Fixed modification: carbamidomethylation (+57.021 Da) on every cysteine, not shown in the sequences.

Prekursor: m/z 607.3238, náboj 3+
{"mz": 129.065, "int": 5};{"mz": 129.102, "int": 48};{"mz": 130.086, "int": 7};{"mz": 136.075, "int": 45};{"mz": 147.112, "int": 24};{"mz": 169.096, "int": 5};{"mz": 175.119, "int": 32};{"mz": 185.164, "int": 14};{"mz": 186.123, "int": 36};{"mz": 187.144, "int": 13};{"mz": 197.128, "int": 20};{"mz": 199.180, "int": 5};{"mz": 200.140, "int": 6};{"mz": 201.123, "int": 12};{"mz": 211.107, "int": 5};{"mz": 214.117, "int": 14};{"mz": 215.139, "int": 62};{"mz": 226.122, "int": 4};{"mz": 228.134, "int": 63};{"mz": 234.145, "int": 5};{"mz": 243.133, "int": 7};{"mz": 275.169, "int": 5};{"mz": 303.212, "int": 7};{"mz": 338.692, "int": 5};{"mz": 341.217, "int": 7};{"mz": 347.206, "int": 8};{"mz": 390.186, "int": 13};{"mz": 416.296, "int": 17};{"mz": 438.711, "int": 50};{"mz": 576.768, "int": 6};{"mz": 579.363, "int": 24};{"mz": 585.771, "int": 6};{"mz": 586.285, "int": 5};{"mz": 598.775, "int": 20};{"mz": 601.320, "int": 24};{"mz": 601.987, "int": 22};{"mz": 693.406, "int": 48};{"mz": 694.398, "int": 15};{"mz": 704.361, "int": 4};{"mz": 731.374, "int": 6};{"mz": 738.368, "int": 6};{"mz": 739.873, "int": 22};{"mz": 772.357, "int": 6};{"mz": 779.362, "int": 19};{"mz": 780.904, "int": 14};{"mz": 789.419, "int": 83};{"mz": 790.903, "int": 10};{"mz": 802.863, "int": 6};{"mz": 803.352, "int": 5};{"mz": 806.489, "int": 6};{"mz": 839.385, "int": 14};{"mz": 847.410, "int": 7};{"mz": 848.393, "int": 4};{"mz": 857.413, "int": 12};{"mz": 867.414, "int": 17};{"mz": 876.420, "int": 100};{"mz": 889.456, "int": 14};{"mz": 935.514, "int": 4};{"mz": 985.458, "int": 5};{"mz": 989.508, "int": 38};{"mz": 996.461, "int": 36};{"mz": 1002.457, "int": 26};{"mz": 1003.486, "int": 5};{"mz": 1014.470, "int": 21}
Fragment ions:
  175.119 y1
  303.212 y2
  416.296 y3
  579.363 y4
  693.406 y5
  347.206 y5++
  806.489 y6
  935.514 y7
  739.873 y11++
  789.419 y12++
  243.133 b2
  1014.470 b8
  200.140 y3-NH3++
  338.692 y5-NH3++
  731.374 y11-NH3++
  780.904 y12-NH3++
  738.368 b6-H2O
  867.414 b7-H2O
  996.461 b8-H2O
  215.139 a2
  601.320 precursor-H2O+++
  228.134 internal IN
  136.075 Imm-Y
Hits:
- EIVEREEEINYLKR - firm
Elemental formula: C79H130N22O27; Monoisotopic mass: 1818.9476 Da; Intensity explained: 47%; Bonds covered: 9 of 13; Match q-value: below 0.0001; Source protein: Nitroreductase domain-containing protein (100122307, A0A7M7IS59); Residues: 164-177; Species: Nasonia vitripennis

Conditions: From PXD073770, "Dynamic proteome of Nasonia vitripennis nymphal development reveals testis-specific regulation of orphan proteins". Species of origin: Nasonia vitripennis. Digestion: trypsin. For these measurements the instrument was Q Exactive HF.